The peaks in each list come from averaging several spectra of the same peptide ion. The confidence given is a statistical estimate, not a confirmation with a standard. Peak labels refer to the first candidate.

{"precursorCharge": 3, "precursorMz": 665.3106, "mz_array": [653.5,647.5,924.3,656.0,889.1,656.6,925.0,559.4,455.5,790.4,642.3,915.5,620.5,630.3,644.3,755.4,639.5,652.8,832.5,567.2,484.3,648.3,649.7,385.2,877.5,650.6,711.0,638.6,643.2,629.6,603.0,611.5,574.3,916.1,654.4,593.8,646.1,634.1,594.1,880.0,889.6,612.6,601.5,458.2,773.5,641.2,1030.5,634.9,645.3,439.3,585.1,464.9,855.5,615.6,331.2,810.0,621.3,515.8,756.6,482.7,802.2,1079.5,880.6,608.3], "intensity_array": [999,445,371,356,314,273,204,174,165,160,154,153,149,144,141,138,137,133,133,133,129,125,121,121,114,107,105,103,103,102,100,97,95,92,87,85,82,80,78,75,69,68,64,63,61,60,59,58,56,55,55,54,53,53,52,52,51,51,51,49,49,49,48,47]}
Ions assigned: 331.2 y(3), 574.3 y(5), 790.4 y(7), 877.5 y(8), 439.3 y(8)++, 482.7 y(9)++, 1079.5 y(10), 620.5 y(11)++, 642.3 b(5), 755.4 b(6), 458.2 b(7)++, 1030.5 b(8), 515.8 b(8)++, 559.4 b(9)++, 603.0 b(10)++, 711.0 b(12)++, 832.5 b(14)++, 889.1 b(15)++, 924.3 b(16)++, 644.3 y(6)-NH3, 593.8 b(10)-H2O++, 880.0 b(15)-H2O++, 915.5 b(7) or b(16)-H2O++, 645.3 y(6)-NH3 M+1, 756.6 b(6) M+1
Candidate peptides:
1. DHYIILC(cam)DSSESNEIAK 0.99
Modifications: carbamidomethylation on C7
Chemical formula: C84H132N22O32S
Theoretical neutral mass: 1992.9099 Da
Explained intensity: 36%
Bonds covered: 10 of 16
Species: Schizosaccharomyces pombe
Residues whose order the peaks leave open: D1-I5, E11-S12, N13-E14

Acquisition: Sampled organism(s): Schizosaccharomyces pombe. Fragmentation by CID. Fragments were measured at unit resolution, so match them within 0.5 m/z.